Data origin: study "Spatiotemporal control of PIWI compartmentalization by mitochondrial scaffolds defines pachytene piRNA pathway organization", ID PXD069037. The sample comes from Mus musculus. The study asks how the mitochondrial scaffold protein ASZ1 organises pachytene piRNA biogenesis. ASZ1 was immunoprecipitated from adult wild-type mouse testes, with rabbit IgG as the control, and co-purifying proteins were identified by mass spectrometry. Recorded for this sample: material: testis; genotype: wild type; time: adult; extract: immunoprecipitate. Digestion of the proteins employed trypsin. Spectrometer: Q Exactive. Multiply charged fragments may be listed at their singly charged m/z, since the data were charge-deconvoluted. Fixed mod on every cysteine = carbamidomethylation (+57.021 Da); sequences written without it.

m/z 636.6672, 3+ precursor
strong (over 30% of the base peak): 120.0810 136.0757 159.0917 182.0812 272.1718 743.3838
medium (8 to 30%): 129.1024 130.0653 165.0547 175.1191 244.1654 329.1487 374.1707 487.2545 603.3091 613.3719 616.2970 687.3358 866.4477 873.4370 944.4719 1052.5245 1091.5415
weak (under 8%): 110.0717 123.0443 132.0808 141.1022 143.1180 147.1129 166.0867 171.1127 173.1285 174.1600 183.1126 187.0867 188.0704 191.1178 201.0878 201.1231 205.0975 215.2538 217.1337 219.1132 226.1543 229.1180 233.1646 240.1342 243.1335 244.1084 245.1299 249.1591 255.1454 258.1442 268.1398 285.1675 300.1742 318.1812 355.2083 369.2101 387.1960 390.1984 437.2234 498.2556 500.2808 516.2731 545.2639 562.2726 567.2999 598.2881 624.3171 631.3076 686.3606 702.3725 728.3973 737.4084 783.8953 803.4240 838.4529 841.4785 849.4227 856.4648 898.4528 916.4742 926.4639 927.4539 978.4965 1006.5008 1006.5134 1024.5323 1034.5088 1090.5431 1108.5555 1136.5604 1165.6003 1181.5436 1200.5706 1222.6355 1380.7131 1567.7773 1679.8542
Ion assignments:
159.0917 → imm. W
175.1191 → y(1)
255.1454 → y(2)-NH3
268.1398 → b(2)-NH3
272.1718 → y(2)
285.1675 → b(2)
369.2101 → b(7)^2
387.1960 → y(3)
500.2808 → y(4)
567.2999 → b(5)
603.3091 → b(11)-NH3^2
624.3171 → b(6)
686.3606 → y(5)
737.4084 → b(7)
743.3838 → y(6)
803.4240 → y(14)-H2O^2
838.4529 → a(8)
849.4227 → b(8)-NH3
856.4648 → y(7)
866.4477 → b(8)
1024.5323 → a(9)
1034.5088 → b(9)-H2O
1052.5245 → b(9)
1165.6003 → b(10)
1222.6355 → b(11)
Ranking: {"QRPGQGLEWIGWIN(+0.98)PR": 0.99}
Mods: deamidation on N14
Molecular formula: C87H130N26O23
Calculated mass: 1906.9802 Da
Share of listed intensity explained: 38%
Bond coverage: 12 of 15
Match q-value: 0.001
Taxon: Mus musculus
Observed mass: 1906.980 Da
Order taken from the database: Q1-R2, P3-Q5